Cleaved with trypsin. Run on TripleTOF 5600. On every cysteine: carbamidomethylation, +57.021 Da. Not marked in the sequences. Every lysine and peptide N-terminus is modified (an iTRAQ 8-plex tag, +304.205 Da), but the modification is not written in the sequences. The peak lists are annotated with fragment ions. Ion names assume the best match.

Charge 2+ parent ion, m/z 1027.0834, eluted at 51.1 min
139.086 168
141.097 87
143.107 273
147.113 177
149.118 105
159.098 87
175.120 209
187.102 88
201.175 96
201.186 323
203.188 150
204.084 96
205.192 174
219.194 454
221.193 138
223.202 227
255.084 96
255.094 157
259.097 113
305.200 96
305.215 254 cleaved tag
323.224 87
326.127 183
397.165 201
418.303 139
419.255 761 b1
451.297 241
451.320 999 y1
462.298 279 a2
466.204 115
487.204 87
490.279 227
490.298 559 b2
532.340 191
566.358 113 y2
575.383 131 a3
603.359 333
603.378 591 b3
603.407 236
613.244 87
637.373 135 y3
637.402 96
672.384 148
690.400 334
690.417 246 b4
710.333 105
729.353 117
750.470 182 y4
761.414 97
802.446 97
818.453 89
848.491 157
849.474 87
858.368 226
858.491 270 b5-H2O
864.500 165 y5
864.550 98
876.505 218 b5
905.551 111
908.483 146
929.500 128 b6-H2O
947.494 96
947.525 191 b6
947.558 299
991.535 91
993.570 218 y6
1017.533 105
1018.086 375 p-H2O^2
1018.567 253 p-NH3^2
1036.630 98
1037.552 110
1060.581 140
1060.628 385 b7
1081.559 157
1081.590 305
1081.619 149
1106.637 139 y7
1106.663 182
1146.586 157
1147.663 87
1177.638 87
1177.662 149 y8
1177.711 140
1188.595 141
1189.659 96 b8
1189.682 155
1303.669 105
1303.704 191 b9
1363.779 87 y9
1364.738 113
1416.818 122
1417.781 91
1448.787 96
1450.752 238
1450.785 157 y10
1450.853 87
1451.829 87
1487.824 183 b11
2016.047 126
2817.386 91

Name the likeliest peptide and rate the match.
NALSWALENLADK
Match confidence: confident

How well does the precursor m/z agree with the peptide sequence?
The error is +2.8 ppm relative to the theoretical m/z of 1027.0805.

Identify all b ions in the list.
b1, b2, b3, b4, b5, b6, b7, b8, b9 and b11.

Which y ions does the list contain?
y1, y2, y3, y4, y5, y6, y7, y8, y9 and y10.

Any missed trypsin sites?
No site was missed.